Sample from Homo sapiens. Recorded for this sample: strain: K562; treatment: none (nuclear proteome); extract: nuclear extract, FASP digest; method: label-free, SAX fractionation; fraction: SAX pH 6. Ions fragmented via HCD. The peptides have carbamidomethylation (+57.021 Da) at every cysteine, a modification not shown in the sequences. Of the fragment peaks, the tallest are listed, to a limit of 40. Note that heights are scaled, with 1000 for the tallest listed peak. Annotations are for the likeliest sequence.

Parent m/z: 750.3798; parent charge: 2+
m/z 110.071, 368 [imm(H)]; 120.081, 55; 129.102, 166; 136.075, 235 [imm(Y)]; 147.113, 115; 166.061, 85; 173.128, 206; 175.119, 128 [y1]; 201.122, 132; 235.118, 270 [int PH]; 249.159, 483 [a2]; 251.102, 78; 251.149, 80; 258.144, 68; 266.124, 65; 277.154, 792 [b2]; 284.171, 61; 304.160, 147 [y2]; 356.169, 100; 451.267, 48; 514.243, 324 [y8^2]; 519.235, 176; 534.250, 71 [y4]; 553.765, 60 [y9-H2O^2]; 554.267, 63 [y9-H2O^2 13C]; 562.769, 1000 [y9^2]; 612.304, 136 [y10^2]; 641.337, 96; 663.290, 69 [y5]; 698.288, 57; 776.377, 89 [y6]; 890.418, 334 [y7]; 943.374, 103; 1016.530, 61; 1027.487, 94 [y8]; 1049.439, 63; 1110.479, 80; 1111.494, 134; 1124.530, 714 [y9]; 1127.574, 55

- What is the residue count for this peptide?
  A total of 12 residues.

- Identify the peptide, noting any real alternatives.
  YLVPHNLETEER - confident

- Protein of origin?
  Sister chromatid cohesion protein PDS5 homolog A (PDS5A, Q29RF7), residues 472 to 483.

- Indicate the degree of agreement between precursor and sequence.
  The error is +2.3 ppm relative to the theoretical m/z of 750.3781.